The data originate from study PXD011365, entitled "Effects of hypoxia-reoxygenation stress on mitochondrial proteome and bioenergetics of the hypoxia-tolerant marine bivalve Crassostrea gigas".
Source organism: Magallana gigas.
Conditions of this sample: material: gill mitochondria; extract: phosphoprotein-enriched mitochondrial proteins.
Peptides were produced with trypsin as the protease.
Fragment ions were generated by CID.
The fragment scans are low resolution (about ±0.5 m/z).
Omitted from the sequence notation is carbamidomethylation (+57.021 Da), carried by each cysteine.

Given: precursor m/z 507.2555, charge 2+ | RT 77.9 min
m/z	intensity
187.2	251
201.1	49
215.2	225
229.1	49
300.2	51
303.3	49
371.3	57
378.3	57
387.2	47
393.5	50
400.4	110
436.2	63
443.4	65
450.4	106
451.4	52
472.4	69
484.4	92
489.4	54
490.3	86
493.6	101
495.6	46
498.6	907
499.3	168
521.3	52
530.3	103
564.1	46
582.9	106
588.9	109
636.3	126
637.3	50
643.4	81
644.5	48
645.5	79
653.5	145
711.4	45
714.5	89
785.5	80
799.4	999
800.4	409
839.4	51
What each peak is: 303.3 (y2), 450.4 (y3), 521.3 (y4), 636.3 (y5), 799.4 (y6), 400.4 (y6^2), 215.2 (b2), 378.3 (b3), 711.4 (b6), 839.4 (b7), 187.2 (a2), 498.6 (precursor-H2O^2), 637.3 (y5+i), 800.4 (y6+i)
Hits:
1) TLYDAFQR (prob. 99%)
PTMs: none
Formula: C46H68N12O14
Calculated mass: 1012.4978 Da
Precursor error: -1.3 ppm
Protein's organism: Magallana gigas
Order not fixed by the main ion series: T1-L2